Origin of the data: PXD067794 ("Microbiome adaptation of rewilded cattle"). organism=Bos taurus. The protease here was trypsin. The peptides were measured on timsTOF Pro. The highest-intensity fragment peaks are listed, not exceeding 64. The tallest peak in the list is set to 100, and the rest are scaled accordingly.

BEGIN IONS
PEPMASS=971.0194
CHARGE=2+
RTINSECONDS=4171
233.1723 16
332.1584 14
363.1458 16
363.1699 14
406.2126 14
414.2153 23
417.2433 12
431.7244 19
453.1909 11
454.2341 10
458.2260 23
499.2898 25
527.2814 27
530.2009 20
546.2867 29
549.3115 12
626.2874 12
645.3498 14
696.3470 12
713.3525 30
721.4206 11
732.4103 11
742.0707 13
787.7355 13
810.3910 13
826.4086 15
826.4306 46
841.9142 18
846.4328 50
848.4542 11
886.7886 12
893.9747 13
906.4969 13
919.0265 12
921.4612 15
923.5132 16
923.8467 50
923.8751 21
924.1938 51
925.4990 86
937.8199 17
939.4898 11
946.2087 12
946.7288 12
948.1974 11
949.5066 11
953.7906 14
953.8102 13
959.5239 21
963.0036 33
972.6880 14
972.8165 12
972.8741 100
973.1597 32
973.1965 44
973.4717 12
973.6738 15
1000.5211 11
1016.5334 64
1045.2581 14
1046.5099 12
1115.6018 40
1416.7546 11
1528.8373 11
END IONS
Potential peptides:
1. GVQEIGELVGLNSVELER | 99%
Chemical formula: C83H141N23O30
Calculated monoisotopic mass: 1940.0215 Da
Precursor mass error: +1.4 ppm
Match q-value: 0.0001
Protein: Unconventional myosin-Ia (MYO1A, P10568)
Residues: 298-315
Peak labels: 417.2433 is y3 | 546.2867 is y4 | 645.3498 is y5 | 846.4328 is y7 | 959.5239 is y8 | 1016.5334 is y9 | 1115.6018 is y10 | 527.2814 is b5 | 713.3525 is b7 | 826.4306 is b8 | 925.4990 is b9 | 499.2898 is a5